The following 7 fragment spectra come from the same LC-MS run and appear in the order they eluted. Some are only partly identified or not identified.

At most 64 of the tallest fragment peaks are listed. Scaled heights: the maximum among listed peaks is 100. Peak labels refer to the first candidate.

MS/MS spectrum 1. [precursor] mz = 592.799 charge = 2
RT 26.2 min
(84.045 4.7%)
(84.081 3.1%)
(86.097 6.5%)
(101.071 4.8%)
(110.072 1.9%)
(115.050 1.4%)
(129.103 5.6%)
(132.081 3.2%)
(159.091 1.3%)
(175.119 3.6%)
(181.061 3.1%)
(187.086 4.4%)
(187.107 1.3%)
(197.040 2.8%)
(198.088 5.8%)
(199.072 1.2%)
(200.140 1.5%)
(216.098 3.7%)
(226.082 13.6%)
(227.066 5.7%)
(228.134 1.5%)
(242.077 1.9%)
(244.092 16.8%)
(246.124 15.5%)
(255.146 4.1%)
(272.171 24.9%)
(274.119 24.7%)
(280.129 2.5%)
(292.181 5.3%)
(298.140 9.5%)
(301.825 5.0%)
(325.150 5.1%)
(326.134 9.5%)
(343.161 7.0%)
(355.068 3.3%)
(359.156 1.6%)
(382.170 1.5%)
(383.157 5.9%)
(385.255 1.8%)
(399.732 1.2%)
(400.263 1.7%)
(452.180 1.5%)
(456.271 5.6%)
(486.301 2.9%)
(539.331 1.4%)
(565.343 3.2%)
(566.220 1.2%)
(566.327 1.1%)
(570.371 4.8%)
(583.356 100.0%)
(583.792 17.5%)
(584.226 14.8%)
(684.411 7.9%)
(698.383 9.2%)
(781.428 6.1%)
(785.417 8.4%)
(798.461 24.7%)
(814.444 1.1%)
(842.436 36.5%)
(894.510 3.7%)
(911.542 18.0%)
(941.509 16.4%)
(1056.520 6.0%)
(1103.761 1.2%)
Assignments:
- y1 +R, 175.119
- y2 +P, 272.171
- y3 +L, 385.255
- y4 +T, 486.301
- y5 +P, 583.356
- y5^2, 292.181
- y6 +D, 698.383
- y7 +S, 785.417
- y8 +G, 842.436
- y9 +V, 941.509
- b2 +QD, 244.092
- b3 +V, 343.161
- y2-NH3, 255.146
- y5-H2O, 565.343
- y5-NH3, 566.327
- b2-H2O, 226.082
- b2-NH3, 227.066
- b3-H2O, 325.150
- b3-NH3, 326.134
- b4-H2O, 382.170
- b4-NH3, 383.157
- b6-H2O, 584.226
- a1, 101.071
- a2, 216.098
- precursor-H2O^2, 583.792
- int DVGS, 359.156
- imm(Q-NH3), 84.045
- imm(L/I), 86.097
Top candidate: QDVGSDPTLPR
Conf.: 99%
Modifications: none | Backbone bonds with an ion: 9 of 10 | Observed mass: 1183.583 Da

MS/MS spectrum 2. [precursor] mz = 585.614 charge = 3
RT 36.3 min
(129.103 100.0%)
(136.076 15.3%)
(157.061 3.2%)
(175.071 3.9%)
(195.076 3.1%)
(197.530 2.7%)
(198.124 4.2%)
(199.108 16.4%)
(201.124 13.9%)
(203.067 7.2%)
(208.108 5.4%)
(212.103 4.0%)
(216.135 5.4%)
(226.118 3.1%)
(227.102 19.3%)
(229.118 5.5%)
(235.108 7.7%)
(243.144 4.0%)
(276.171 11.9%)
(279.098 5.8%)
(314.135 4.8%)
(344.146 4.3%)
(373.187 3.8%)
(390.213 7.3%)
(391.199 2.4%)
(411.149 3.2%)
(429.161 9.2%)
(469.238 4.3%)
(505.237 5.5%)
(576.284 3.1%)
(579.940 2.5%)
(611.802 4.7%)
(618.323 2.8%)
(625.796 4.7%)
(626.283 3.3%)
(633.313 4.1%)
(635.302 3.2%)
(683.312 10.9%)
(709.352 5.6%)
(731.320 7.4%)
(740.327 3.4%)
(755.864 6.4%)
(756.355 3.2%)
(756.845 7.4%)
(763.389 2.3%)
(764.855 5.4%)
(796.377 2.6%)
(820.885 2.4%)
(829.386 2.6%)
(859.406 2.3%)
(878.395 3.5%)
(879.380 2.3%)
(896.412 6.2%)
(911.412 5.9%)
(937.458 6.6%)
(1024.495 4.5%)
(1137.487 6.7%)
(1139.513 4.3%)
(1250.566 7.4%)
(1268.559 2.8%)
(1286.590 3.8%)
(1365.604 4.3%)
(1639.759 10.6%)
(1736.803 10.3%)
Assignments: -
Top candidate: unassigned
Observed mass: 1753.820 Da

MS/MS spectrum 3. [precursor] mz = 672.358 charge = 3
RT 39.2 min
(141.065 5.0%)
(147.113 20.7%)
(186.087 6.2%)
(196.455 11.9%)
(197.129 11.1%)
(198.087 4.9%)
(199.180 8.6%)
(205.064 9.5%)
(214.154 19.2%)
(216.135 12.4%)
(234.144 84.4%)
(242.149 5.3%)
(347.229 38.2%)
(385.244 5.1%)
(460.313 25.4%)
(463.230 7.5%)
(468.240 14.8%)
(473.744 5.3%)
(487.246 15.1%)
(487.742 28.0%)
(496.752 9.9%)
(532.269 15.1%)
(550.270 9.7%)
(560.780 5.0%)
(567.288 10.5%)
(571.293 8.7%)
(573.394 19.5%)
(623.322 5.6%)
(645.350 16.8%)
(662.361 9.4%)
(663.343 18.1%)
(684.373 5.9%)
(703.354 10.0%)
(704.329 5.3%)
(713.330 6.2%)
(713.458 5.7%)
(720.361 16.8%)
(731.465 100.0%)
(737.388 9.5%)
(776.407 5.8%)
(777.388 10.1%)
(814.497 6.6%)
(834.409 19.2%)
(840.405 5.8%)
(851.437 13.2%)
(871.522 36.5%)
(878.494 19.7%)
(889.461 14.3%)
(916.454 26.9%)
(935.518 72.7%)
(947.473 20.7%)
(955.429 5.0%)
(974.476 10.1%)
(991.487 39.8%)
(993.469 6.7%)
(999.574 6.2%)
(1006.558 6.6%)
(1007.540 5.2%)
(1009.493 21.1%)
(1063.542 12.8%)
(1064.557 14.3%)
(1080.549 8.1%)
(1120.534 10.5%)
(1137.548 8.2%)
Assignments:
- y1 +K, 147.113
- y2 +S, 234.144
- y3 +I, 347.229
- y4 +L, 460.313
- y5 +L, 573.394
- y7 +GT, 731.465
- y8 +M(+15.99), 878.494
- y9 +G, 935.518
- y10 +A, 1006.558
- b2 +QI, 242.149
- b5 +THS, 567.288
- b7 +LG, 737.388
- b9 +GG, 851.437
- b11 +TG, 1009.493
- b12 +A, 1080.549
- b13 +G, 1137.548
- y2-H2O, 216.135
- y7-H2O, 713.458
- y8-CH4SO, 814.497
- y9-CH4SO, 871.522
- y11-CH4SO, 999.574
- b4-NH3, 463.230
- b5-NH3, 550.270
- b6-H2O, 662.361
- b6-NH3, 663.343
- b7-NH3, 720.361
- b8-H2O, 776.407
- b8-NH3, 777.388
- b9-NH3, 834.409
- b11-H2O, 991.487
- b12-NH3^2, 532.269
- b13-NH3, 1120.534
- b13-NH3^2, 560.780
- b16-NH3^2, 713.330
- a2, 214.154
- int GAG, 186.087
- int GM(+15.99), 205.064
- int GTLL, 385.244
Top candidate: QITHSLGGGTGAGM(+15.99)GTLLISK
Conf.: 99%
Modifications: oxidation on M14 | Backbone bonds with an ion: 13 of 20 | Observed mass: 2014.052 Da

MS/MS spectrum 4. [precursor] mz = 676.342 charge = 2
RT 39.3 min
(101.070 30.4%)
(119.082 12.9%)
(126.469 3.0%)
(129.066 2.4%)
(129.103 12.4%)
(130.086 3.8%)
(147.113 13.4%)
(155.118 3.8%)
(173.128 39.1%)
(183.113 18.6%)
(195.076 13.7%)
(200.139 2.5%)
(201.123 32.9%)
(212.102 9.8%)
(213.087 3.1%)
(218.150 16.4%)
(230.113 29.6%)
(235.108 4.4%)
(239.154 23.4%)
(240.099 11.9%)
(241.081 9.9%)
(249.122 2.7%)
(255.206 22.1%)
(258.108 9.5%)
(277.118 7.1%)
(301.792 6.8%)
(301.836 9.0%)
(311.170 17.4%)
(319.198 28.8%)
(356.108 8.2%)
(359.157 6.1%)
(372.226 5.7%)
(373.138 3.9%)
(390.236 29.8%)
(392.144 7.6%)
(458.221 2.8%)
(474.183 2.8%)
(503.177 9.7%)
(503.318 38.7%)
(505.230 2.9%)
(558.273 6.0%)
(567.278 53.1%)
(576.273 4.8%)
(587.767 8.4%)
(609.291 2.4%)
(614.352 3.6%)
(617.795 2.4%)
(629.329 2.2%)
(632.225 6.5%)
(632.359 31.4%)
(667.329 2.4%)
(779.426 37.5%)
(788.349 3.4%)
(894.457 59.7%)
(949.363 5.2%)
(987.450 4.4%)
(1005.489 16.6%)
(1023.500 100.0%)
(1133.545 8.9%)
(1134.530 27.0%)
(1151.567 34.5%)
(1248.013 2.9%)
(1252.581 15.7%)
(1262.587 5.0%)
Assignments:
- y1 +K, 147.113
- y2 +A, 218.150
- y3 +T, 319.198
- y4 +A, 390.236
- y5 +L, 503.318
- y6 +E, 632.359
- y7 +F, 779.426
- y8 +D, 894.457
- y9 +E, 1023.500
- y10 +Q, 1151.567
- y10^2, 576.273
- b2 +VT, 201.123
- b4 +QE, 458.221
- b10, 1134.530
- y1-H2O, 129.103
- y1-NH3, 130.086
- y2-H2O, 200.139
- y4-H2O, 372.226
- y6-H2O, 614.352
- y9-H2O, 1005.489
- y10-H2O, 1133.545
- y10-H2O^2, 567.278
- y11-H2O^2, 617.795
- b2-H2O, 183.113
- b3-H2O, 311.170
- a2, 173.128
- precursor-H2O^2, 667.329
- int TQ-H2O, 212.102
- int TQ, 230.113
- int QE-H2O, 240.099
- int FE-CO, 249.122
- int QE, 258.108
- int FE, 277.118
- int TQE, 359.157
- int QED, 373.138
- int EDF, 392.144
- int TQED, 474.183
- int DFEL, 505.230
- imm(Q), 101.070
Top candidate: VTQEDFELATAK
Conf.: 99%
Modifications: none | Backbone bonds with an ion: 10 of 11 | Observed mass: 1350.669 Da

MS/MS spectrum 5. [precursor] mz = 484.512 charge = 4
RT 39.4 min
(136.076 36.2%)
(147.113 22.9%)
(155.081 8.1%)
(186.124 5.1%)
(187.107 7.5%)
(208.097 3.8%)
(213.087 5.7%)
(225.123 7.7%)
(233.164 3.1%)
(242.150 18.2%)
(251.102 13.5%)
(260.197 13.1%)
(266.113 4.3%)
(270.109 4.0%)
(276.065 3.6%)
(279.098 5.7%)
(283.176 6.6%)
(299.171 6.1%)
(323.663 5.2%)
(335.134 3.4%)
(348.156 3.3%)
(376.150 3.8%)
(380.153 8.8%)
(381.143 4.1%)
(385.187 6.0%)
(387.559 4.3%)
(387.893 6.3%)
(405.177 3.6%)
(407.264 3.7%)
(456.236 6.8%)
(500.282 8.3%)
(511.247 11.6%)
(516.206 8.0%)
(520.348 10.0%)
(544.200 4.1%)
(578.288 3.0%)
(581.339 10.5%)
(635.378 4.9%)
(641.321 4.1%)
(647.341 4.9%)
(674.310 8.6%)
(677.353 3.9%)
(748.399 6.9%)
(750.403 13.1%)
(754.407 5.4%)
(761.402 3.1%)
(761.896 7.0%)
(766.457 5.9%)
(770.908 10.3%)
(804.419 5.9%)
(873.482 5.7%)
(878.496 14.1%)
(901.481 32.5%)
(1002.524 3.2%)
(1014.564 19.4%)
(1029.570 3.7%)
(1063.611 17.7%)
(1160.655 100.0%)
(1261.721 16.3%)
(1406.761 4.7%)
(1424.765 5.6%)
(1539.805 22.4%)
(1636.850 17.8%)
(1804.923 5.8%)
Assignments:
- y1 +K, 147.113
- y2 +I, 260.197
- y3 +F, 407.264
- y4 +L, 520.348
- y5 +D, 635.378
- y6 +D, 750.403
- y7 +K, 878.496
- y9 +GK, 1063.611
- y10 +P, 1160.655
- y10^3, 387.559
- y11 +T, 1261.721
- y12 +Y, 1424.765
- y13 +N(+0.98), 1539.805
- y14 +P, 1636.850
- y16^4 +QG, 456.236
- b2 +IQ, 242.150
- b3 +G, 299.171
- b5 +PN(+0.98), 511.247
- b6 +Y, 674.310
- y12-H2O, 1406.761
- y13-H2O^2, 761.402
- y13-NH3^2, 761.896
- y16-NH3, 1804.923
- b2-NH3, 225.123
- int GP, 155.081
- int GK, 186.124
- int PN(+0.98), 213.087
- int N(+0.98)Y-CO, 251.102
- int GPN(+0.98), 270.109
- int N(+0.98)Y, 279.098
- int PGK, 283.176
- int PN(+0.98)Y, 376.150
- int PGKKDD, 641.321
- imm(Y), 136.076
Top candidate: IQGPN(+0.98)YTPGKKDDLFIK
Conf.: 98%
Modifications: deamidation on N5 | Backbone bonds with an ion: 15 of 16 | Observed mass: 1934.019 Da

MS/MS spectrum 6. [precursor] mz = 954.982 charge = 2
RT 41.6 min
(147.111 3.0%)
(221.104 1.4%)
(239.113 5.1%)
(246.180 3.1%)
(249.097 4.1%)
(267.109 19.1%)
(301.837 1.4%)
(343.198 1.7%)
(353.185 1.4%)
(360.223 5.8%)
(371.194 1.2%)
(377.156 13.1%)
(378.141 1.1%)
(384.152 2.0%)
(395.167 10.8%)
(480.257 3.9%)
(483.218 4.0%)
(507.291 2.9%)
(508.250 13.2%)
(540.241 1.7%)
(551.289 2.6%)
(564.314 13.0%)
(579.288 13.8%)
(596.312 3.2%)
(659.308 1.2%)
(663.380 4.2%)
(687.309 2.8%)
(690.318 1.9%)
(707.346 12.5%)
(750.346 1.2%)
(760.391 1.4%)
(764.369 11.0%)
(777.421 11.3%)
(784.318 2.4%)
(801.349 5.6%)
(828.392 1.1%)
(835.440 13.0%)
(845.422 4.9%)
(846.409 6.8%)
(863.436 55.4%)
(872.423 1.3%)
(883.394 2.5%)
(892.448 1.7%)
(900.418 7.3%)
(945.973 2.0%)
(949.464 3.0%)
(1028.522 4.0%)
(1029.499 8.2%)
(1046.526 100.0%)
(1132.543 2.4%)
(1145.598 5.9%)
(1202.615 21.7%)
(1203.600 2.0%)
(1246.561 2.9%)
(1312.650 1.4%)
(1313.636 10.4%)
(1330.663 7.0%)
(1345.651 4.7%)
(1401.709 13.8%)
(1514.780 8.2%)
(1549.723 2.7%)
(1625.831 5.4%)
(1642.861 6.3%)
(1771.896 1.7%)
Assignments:
- y1 +K, 147.111
- y2 +V, 246.180
- y3 +N, 360.223
- y4 +F, 507.291
- y5 +G, 564.314
- y6 +V, 663.380
- y7 +N, 777.421
- y8 +D, 892.448
- y9 +G, 949.464
- y10 +P, 1046.526
- y11 +V, 1145.598
- y12 +G, 1202.615
- y13 +Q, 1330.663
- y14 +A, 1401.709
- y15 +L, 1514.780
- y16 +Q, 1642.861
- y17 +E, 1771.896
- b2 +HE, 267.109
- b3 +Q, 395.167
- b4 +L, 508.250
- b5 +A, 579.288
- b6 +Q, 707.346
- b7 +G, 764.369
- b8 +V, 863.436
- b11 +PGD, 1132.543
- b12 +N, 1246.561
- b13 +V, 1345.651
- b15 +GF, 1549.723
- y3-NH3, 343.198
- y7-NH3, 760.391
- y10-H2O, 1028.522
- y10-NH3, 1029.499
- y13-H2O, 1312.650
- y13-NH3, 1313.636
- y16-NH3, 1625.831
- b2-H2O, 249.097
- b3-H2O, 377.156
- b3-NH3, 378.141
- b6-NH3, 690.318
- b8-H2O, 845.422
- b8-NH3, 846.409
- a2, 239.113
- a4, 480.257
- a5, 551.289
- a8, 835.440
- precursor-H2O^2, 945.973
- int EQL, 371.194
- int PGDN, 384.152
- int PGDNV, 483.218
- int PGDNVG, 540.241
Top candidate: HEQLAQGVPGDNVGFNVK
Conf.: 99%
Modifications: none | Backbone bonds with an ion: 17 of 17 | Observed mass: 1907.949 Da

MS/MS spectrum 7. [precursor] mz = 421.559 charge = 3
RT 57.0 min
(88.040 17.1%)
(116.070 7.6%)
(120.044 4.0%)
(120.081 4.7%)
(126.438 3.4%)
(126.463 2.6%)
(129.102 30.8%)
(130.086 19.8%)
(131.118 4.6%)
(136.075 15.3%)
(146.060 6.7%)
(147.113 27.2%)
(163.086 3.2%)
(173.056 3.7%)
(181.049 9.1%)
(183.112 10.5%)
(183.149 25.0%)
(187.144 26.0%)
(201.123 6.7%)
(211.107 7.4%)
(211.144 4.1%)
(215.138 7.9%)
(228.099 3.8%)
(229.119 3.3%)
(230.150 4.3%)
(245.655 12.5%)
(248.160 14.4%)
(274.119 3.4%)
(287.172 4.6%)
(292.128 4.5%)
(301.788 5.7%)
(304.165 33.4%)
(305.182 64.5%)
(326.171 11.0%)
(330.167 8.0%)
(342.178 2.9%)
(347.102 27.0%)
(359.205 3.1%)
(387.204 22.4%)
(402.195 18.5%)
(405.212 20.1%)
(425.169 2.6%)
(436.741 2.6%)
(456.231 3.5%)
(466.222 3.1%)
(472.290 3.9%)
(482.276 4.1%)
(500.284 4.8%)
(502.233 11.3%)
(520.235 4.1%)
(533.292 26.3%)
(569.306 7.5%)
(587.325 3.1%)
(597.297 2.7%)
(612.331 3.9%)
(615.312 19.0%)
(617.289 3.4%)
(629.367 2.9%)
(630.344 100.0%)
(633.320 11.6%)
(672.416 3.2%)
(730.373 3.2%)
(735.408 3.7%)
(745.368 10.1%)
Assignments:
- y1 +K, 147.113
- y2 +T, 248.160
- y3 +G, 305.182
- y5 +ID, 533.292
- y6 +P, 630.344
- y7 +D, 745.368
- b2 +IW(+3.99), 304.165
- b3 +T, 405.212
- b5 +ID, 633.320
- b6 +P, 730.373
- y1-H2O, 129.102
- y1-NH3, 130.086
- y2-H2O, 230.150
- y2-NH3^2, 116.070
- y3-H2O, 287.172
- y4-H2O, 402.195
- y6-H2O, 612.331
- b3-H2O, 387.204
- b4-H2O, 500.284
- b5-H2O, 615.312
- int DG, 173.056
- int PI-CO, 183.149
- int TI-CO, 187.144
- int ID-CO, 201.123
- int PI, 211.144
- int TI, 215.138
- int ID, 229.119
- int W(+3.99)T-H2O, 274.119
- int W(+3.99)T, 292.128
- int IDP, 326.171
- int TID, 330.167
- int W(+3.99)TID, 520.235
- imm(D), 88.040
Top candidate: IW(+3.99)TIDPIDGTK
Conf.: 90%
Modifications: oxidation to kynurenine on W2 | Backbone bonds with an ion: 8 of 10 | Observed mass: 1261.655 Da

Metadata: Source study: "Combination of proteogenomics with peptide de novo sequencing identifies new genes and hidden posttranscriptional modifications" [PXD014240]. Derived from Sordaria macrospora. Peptides were produced with trypsin as the protease.